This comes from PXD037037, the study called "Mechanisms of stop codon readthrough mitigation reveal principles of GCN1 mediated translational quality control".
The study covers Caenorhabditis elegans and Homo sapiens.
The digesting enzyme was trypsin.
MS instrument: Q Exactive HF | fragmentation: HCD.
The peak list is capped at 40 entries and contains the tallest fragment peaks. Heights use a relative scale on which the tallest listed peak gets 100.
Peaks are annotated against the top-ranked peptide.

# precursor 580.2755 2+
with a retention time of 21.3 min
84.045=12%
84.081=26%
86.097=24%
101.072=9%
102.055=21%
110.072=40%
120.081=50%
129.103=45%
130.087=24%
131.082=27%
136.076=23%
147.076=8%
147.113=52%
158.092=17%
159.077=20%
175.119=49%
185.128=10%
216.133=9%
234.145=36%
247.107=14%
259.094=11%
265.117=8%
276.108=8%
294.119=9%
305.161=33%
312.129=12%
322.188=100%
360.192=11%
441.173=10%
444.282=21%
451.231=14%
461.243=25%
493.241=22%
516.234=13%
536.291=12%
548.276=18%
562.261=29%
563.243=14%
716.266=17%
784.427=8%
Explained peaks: 147.113 (y(1)) | 129.103 (y(1)-18) | 110.072 (imm(H)) | 234.145 (y(2)) | 84.081 (imm(K-17)) | 461.243 (y(8)-64^2) | 86.097 (imm(L/I)) | 130.087 (y(1)-17) | 493.241 (y(8)^2) | 444.282 (y(4)) | 102.055 (imm(E)) | 548.276 (precursor-64^2) | 716.266 (b(6)) | 312.129 (b(3)) | 84.045 (imm(E-18)) | 360.192 (y(6)^2) | 441.173 (b(4)) | 294.119 (b(3)-18) | 216.133 (y(2)-18) | 101.072 (imm(Q)) | 147.076 (a(2))
Rank 1: SSHEM[+15.9949]QPLSK (prob. 99%)
Mods: oxidation on M5 | Intensity explained: 50% | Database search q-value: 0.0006 | Neutral mass: 1158.536 Da | Residues the ladder does not order: M5-Q6, P7-L8